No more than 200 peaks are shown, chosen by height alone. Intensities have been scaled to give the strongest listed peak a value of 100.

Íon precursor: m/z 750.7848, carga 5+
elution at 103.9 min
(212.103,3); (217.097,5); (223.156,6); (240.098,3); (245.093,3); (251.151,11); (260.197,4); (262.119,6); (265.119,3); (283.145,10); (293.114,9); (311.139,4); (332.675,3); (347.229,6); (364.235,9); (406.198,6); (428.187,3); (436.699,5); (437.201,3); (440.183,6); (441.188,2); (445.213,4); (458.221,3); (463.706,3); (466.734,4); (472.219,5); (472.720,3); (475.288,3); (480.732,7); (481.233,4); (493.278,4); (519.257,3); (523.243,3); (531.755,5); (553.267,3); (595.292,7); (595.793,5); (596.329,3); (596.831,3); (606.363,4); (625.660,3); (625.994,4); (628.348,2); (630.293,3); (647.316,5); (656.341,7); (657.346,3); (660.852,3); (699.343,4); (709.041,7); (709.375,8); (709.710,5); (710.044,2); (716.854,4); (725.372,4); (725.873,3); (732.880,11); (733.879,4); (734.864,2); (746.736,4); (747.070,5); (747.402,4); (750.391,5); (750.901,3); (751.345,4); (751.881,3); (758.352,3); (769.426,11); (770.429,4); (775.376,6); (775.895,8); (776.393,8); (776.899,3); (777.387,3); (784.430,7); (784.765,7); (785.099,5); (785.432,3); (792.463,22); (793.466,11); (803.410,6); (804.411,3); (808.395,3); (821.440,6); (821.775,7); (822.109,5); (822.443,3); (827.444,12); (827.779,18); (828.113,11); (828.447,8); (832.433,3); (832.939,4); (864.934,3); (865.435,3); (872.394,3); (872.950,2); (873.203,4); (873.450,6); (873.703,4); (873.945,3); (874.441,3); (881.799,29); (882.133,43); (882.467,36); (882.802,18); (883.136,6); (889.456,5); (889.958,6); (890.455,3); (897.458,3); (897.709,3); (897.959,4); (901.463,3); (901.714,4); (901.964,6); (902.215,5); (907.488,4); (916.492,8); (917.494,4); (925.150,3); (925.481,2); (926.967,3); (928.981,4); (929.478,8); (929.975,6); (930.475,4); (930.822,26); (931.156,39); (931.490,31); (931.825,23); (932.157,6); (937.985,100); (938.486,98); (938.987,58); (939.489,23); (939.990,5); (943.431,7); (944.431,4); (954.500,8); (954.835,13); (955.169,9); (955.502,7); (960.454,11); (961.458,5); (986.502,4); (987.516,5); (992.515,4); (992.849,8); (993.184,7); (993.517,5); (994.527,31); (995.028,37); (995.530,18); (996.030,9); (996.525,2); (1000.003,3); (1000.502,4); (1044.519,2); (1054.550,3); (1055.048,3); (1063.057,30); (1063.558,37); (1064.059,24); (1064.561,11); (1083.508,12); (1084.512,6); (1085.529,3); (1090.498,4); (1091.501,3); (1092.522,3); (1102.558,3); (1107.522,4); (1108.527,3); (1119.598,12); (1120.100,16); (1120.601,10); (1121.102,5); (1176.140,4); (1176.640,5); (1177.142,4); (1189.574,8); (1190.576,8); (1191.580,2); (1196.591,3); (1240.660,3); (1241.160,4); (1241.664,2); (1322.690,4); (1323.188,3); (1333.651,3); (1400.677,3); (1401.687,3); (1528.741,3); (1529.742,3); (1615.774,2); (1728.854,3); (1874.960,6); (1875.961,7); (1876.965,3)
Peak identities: int. PN 212.103, int. LH-CO 223.156, b2-NH3 245.093, int. LH 251.151, y2 260.197, b2 262.119, int. YE-CO 265.119, int. FY-CO 283.145, int. YE 293.114, int. FY 311.139, y3 347.229, int. ILH 364.235, int. YEI 406.198, b7-NH3++ 436.699, b7-NH3++ isotope 437.201, int. FYE 440.183, int. FYE isotope 441.188, b7++ 445.213, b8-NH3++ 472.219, b8-NH3++ isotope 472.720, y4 475.288, b8++ 480.732, b8++ isotope 481.233, int. EILH 493.278, b4 519.257, int. FYEI 553.267, y10++ 596.329, y10++ isotope 596.831, y16+++ 625.660, y16+++ isotope 625.994, b5-NH3 630.293, b5 647.316, y11++ 660.852, y18+++ 709.041, y18+++ isotope 709.375, y18+++ 2nd isotope 709.710, y18+++ 3rd isotope 710.044, y12-NH3++ 716.854, y12++ 725.372, y12++ isotope 725.873, y19+++ 746.736, y19+++ isotope 747.070, y19+++ 2nd isotope 747.402, b6-NH3 758.352, b6 775.376, y13++ 775.895, y13++ isotope 776.393, y13++ 2nd isotope 776.899, y20+++ 784.430, y20+++ isotope 784.765, y20+++ 2nd isotope 785.099, y20+++ 3rd isotope 785.432, y7 792.463, y7 isotope 793.466, y21+++ 827.444, y21+++ isotope 827.779, y21+++ 2nd isotope 828.113, y21+++ 3rd isotope 828.447, y14++ 832.433, y14++ isotope 832.939, b7-NH3 872.394, y22+++ 881.799, y22+++ isotope 882.133, y22+++ 2nd isotope 882.467, y22+++ 3rd isotope 882.802, y15++ 889.456, y15++ isotope 889.958, y15++ 2nd isotope 890.455, y8 907.488, y16-H2O++ 928.981, b15-H2O++ 929.478, b15-H2O++ isotope 929.975, b15-H2O++ 2nd isotope 930.475, y23+++ 930.822, y23+++ isotope 931.156, y23+++ 2nd isotope 931.490, y23+++ 3rd isotope 931.825, y16++ 937.985, y16++ isotope 938.486, y16++ 2nd isotope 938.987, y16++ 3rd isotope 939.489, b8-NH3 943.431, b8-NH3 isotope 944.431, y24+++ 954.500, y24+++ isotope 954.835, y24+++ 2nd isotope 955.169, y24+++ 3rd isotope 955.502, b8 960.454, b8 isotope 961.458, y25+++ 992.515, y25+++ isotope 992.849, y25+++ 2nd isotope 993.184, y25+++ 3rd isotope 993.517, y17++ 994.527, y17++ isotope 995.028, y17++ 2nd isotope 995.530, y17++ 3rd isotope 996.030, y18-NH3++ 1054.550, y18-NH3++ isotope 1055.048, y18++ 1063.057, y18++ isotope 1063.558, y18++ 2nd isotope 1064.059, y18++ 3rd isotope 1064.561, b9-NH3 1090.498, b9-NH3 isotope 1091.501, b9 1107.522, b9 isotope 1108.527, y19++ 1119.598, y19++ isotope 1120.100, y19++ 2nd isotope 1120.601, y19++ 3rd isotope 1121.102, y20++ 1176.140, y20++ isotope 1176.640, y20++ 2nd isotope 1177.142, y21++ 1240.660, y21++ isotope 1241.160, y21++ 2nd isotope 1241.664, y16 1874.960, y16 isotope 1875.961, y16 2nd isotope 1876.965
Sequence: FNKEQQNAFYEILHLPNLTEEQRN(deam)GFIQSLK (very strong, 98%)
PTMs: deamidation on N24
Calculated mass: 3748.8849 Da
Intensity explained: 79%
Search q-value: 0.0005
Protein: Immunoglobulin G-binding protein A (spa, P38507)
Position in protein: 274-304
Organism: Staphylococcus aureus
Measured neutral mass: 3748.888 Da
Residues the ladder does not order: F1-N2, K3-E4, Q22-R23, G25-I27, L30-K31

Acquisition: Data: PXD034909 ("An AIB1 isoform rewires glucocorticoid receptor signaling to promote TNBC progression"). The sample analysed here came from Homo sapiens. Experimental condition: strain: HEK-293T; material: cells; genotype: transient overexpression of murine AIB1 exon 5 skipped isoform (AIB1∆5); time: 24 h after transfection; treatment: pull-down with anti-AIB1 antibody; extract: AIB1 immunoprecipitate. Peptides were generated by digestion with trypsin. Instrument = Orbitrap Fusion Lumos; fragmentation = HCD.